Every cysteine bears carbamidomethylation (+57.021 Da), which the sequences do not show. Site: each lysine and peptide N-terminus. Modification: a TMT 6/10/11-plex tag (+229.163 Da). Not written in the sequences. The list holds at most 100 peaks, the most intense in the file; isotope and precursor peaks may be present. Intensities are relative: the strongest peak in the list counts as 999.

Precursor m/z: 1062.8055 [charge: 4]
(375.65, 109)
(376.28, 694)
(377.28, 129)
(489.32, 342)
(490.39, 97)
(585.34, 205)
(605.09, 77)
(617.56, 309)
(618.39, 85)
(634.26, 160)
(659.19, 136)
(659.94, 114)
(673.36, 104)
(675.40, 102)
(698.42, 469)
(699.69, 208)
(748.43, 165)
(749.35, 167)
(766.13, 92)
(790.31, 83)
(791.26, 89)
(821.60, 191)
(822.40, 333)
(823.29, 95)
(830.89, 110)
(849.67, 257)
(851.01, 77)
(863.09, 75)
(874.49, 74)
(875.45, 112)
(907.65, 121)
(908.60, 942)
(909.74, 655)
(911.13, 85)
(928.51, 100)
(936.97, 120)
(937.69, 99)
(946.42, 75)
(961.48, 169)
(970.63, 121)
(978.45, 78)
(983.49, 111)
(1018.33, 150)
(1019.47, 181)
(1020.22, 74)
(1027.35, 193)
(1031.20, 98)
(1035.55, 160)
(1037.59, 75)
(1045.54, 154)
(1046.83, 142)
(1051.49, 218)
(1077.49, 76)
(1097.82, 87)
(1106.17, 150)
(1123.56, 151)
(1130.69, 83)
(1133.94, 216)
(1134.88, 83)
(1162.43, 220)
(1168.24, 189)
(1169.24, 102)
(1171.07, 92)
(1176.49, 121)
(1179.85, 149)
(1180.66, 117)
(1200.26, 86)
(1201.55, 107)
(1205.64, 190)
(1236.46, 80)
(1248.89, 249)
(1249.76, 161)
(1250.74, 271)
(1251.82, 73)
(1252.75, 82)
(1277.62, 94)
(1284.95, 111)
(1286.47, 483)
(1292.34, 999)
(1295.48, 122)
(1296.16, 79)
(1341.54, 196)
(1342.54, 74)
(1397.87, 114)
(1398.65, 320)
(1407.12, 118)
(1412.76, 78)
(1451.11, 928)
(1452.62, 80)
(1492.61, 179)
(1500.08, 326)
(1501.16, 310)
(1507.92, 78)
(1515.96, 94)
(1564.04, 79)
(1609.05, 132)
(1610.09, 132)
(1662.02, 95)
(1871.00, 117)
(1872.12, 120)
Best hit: IEILPLPQDPTTLTEFASNCETQAVQSGETMQIK (99%)
Modifications: only the fixed ones; Calculated mass: 4247.1747 Da; Mass error: +4.3 ppm; Share of listed intensity explained: 36%; Cleavages seen: 18 of 33; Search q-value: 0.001; From protein: Dynein heavy chain 8 (PAPYR_5947, A0ABQ8ULL9); Residues: 339-372; Protein's organism: Paratrimastix pyriformis; Observed mass: 4247.193 Da; Order not shown by the fragments: I1-I3, P5-L6, P7-Q8, T11-E15, A17-A24
Fragment ions:
- y1, 376.28
- y1 M+1, 377.28
- y2, 489.32
- y2 M+1, 490.39
- b3, 585.34
- y3, 617.56
- y3 M+1, 618.39
- y10^2, 675.40
- b4, 698.42
- y4, 748.43
- y5, 849.67
- b6, 908.60
- b6 M+1, 909.74
- y6, 978.45
- y7, 1035.55
- y18^2, 1106.17
- b8, 1133.94
- b8 M+1, 1134.88
- y19^2, 1179.85
- b9, 1248.89
- b9 M+1, 1249.76
- y9, 1250.74
- y9 M+1, 1251.82
- y24^2, 1452.62
- b25^2, 1500.08
- b26^2, 1564.04

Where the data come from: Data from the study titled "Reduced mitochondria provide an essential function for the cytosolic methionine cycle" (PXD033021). Taxon: Paratrimastix pyriformis. The sample: material: cells; tmt channels: differential centrifugation subcellular fractions (LOPIT). Protease: trypsin. The spectra come from Orbitrap Fusion, and fragmentation was by CID. Expect fragment mass errors of up to 0.5 m/z.